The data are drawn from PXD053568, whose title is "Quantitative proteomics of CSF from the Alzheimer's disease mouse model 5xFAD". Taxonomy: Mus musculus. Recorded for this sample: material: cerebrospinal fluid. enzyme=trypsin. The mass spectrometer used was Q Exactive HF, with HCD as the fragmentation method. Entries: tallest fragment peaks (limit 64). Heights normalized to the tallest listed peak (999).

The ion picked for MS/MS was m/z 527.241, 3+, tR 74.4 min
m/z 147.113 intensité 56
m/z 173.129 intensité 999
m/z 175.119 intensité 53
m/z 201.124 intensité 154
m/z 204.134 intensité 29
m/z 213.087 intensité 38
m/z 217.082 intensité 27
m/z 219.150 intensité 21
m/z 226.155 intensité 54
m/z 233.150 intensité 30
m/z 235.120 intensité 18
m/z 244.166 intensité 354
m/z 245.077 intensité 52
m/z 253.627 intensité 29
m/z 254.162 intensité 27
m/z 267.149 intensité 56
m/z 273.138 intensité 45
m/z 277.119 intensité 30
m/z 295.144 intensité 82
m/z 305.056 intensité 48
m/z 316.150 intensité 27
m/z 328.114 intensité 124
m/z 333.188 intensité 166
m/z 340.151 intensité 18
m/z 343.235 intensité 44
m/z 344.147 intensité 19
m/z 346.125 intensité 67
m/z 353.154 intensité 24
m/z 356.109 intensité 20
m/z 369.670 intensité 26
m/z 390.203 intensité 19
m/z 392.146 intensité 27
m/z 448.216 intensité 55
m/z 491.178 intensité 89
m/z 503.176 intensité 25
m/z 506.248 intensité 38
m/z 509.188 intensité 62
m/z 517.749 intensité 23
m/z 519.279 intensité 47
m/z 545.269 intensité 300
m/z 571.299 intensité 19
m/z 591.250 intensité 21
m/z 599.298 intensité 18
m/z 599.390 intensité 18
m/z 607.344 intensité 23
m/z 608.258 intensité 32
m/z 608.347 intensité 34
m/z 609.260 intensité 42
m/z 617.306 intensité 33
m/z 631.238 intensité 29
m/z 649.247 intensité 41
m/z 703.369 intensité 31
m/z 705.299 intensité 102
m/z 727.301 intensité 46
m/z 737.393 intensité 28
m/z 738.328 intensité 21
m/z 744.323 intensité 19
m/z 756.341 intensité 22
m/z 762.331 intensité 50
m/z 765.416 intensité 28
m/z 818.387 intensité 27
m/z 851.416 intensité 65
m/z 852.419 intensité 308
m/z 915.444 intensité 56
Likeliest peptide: QEDFELLC(cam)PDGTR (confident)
Molecular formula: C66H102N18O25S
Theoretical neutral mass: 1578.6984 Da
Explained intensity: 23%
Backbone bonds with an ion: 7 of 12
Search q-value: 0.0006
Observed mass: 1578.701 Da
Order not shown by the fragments: Q1-E5, G11-T12
Ion assignments: y1 at 175.119 | y3 at 333.188 | y4 at 448.216 | y5 at 545.269 | y5^2 at 273.138 | y6 at 705.299 | y6^2 at 353.154 | y7 at 818.387 | b5 at 649.247 | b6 at 762.331 | y6-H2O^2 at 344.147 | b3-NH3 at 356.109 | b4-NH3 at 503.176 | b5-H2O at 631.238 | b6-H2O at 744.323 | internal FEL at 390.203 | internal EDF at 392.146